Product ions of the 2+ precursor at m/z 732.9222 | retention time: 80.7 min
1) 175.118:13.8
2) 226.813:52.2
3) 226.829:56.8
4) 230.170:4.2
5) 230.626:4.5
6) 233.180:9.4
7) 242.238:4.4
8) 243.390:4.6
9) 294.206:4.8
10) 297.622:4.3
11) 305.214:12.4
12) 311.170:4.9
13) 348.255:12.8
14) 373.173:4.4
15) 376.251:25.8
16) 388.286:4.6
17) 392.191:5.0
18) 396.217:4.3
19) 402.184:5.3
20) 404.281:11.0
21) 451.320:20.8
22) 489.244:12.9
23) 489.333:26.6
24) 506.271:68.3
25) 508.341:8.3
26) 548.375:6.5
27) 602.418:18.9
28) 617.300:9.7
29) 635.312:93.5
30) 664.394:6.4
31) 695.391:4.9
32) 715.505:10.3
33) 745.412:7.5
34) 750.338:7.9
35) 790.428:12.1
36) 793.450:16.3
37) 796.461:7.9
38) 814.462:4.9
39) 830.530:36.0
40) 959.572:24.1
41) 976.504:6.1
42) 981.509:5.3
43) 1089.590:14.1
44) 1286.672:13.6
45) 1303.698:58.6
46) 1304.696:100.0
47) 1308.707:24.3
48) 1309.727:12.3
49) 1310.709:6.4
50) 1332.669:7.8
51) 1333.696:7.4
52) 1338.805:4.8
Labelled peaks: 175.118 -> y1 +R, 506.271 -> y4 +PFS, 635.312 -> y5 +E, 750.338 -> y6 +D, 976.504 -> y8 +LL, 1089.590 -> y9 +L, 376.251 -> b1 +[TMTpro]-A, 489.333 -> b2 +L, 602.418 -> b3 +L, 715.505 -> b4 +L, 830.530 -> b5 +D, 959.572 -> b6 +E, 392.191 -> y3-NH3, 489.244 -> y4-NH3, 617.300 -> y5-H2O, 348.255 -> a1, 305.214 -> tag ion
Best candidate: [TMTpro]-ALLLDEPFSR (99%)
PTMs: a TMTpro tag on the N-terminus; Chemical formula: C61[13C]7H110N14[15N]2O19; Intensity explained: 44%; Bonds covered: 7 of 9; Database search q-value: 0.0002; Precursor neutral mass: 1463.830 Da

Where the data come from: For digestion, trypsin was used. Measurements were performed with Orbitrap Fusion Lumos as the instrument.